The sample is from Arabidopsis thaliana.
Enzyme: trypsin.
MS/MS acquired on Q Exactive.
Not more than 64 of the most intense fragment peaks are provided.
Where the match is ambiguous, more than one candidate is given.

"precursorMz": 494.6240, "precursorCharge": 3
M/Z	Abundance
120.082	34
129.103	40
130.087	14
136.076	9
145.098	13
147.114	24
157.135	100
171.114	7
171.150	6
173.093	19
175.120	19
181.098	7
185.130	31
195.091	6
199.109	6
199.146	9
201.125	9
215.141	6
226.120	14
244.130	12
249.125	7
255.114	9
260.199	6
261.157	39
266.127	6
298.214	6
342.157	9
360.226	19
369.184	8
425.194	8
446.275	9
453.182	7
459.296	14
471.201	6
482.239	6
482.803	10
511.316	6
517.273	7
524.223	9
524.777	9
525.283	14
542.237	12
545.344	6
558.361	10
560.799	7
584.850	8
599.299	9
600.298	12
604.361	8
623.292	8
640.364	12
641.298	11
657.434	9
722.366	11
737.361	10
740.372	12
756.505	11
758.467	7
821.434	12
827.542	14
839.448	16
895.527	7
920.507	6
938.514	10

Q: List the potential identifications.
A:
  ALEFGHAVVVVVNK | high, 99%

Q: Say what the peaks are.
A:
mz,ion
147.11,y1
261.16,y2
360.23,y3
459.30,y4
558.36,y5
657.43,y6
756.51,y7
827.54,y8
482.80,y9++
511.32,y10++
584.85,y11++
185.13,b2
129.10,y1-H2O
130.09,y1-NH3
244.13,y2-NH3
640.36,y12-H2O++
157.14,a2
171.11,int(AV)
171.15,int(VV-CO)
195.09,int(GH)
199.15,int(VV)
266.13,int(GHA)
298.21,int(VVV)
342.16,int(FGH)
471.20,int(EFGH)
120.08,immonium F

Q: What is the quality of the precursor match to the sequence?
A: The error is +6.7 ppm, given a calculated m/z of 494.6207.

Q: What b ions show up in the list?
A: b2.

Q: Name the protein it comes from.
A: Putative elongation factor TypA-like SVR3, chloroplastic (SVR3, F4K410), residues 193 to 206 (other genes whose proteins hold it: 2).

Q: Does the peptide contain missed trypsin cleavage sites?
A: None were missed.